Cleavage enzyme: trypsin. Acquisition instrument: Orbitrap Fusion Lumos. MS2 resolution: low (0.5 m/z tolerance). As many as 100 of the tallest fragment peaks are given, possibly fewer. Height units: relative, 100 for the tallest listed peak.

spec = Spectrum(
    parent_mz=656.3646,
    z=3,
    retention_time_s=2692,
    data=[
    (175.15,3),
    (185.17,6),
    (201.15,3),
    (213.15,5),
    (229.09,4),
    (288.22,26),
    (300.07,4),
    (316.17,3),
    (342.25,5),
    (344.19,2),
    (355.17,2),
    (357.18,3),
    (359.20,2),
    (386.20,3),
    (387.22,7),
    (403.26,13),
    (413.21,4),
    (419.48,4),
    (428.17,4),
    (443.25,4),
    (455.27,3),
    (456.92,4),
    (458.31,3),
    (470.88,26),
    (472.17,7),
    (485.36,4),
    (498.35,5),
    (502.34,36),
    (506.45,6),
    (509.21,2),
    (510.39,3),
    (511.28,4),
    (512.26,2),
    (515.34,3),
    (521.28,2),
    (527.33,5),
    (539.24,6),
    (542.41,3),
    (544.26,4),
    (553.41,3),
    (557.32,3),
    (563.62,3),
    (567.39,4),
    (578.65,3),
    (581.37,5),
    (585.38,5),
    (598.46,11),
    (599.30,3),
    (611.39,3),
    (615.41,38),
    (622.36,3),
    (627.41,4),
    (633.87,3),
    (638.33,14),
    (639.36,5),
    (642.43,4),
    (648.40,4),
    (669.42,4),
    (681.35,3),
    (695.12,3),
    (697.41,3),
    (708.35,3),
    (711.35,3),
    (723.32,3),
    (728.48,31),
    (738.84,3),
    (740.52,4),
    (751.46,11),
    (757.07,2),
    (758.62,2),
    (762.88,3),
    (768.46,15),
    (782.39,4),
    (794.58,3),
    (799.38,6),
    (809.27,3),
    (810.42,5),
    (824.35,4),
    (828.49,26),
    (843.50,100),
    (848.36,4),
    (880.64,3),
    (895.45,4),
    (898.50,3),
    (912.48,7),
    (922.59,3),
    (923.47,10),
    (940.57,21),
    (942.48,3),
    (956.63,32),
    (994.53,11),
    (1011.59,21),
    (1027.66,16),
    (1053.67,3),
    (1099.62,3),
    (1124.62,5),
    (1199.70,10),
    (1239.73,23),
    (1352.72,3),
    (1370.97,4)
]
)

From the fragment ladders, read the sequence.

Precursor neutral mass is 1966.072 Da (m/z 656.3646, charge state 3+).

y ions in order from the C-terminus, measured from water plus a proton (19.018):
y1 175.15: +156.13 = R
y2 288.22: +113.07 = L/I
y3 403.26: +115.04 = D
y4 502.34: +99.08 = V
y5 615.41: +113.07 = L/I
y6 728.48: +113.07 = L/I
y7 843.50: +115.02 = D
y8 956.63: +113.13 = L/I
y9 1027.66: +71.03 = A
y10 1199.70: +172.04 = D(+57.02)
Last y ion to MH+: 767.38 = a gap that this step does not resolve

The b series goes from the N-terminus, and its starting value is a proton (1.007):
b2 213.15: +212.14 = a gap that may be D + P, or L/I + V (this step gives no order)
b4 413.21: +200.06 = a gap that may be A + E, or L/I + S, or T + V (this step gives no order)
b5 527.33: +114.12 = N
b? 768.46: +241.13 = a gap that may be K/Q + L/I (this step gives no order)
b? 940.57: +172.11 = D(+57.02)
b? 1011.59: +71.02 = A
b? 1124.62: +113.03 = L/I
b? 1239.73: +115.11 = D
b? 1352.72: +112.99 = L/I

Result: <212.14><200.06>N<241.13>D[Carbamidomethyl]ALDLLVDLR, incomplete where a mass is shown. Each L may be isoleucine.

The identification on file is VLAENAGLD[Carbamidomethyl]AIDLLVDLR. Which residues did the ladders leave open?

The gap of 212.14 is VL, calculated 212.152.
The gap of 200.06 is AE, calculated 200.080.
The gap of 241.13 is AGL, calculated 241.143.
Its calculated mass is 1966.074 Da, and the precursor gives 1966.072.

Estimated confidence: fairly confident, 90%
Ions assigned: 175.15: y1, 185.17: a2, 213.15: b2, 288.22: y2, 386.20: y3-NH3, 403.26: y3, 413.21: b4, 470.88: b9++, 485.36: y4-NH3, 502.34: y4, 527.33: b5, 581.37: b6-NH3, 598.46: b6 or y5-NH3, 615.41: y5, 638.33: b7-NH3, 639.36: b7-NH3 M+1, 728.48: y6, 751.46: b8-NH3, 768.46: b8, 843.50: y7, 923.47: b9-NH3, 940.57: b9, 956.63: y8, 994.53: b10-NH3, 1011.59: b10, 1027.66: y9, 1124.62: b11, 1199.70: y10, 1239.73: b12, 1352.72: b13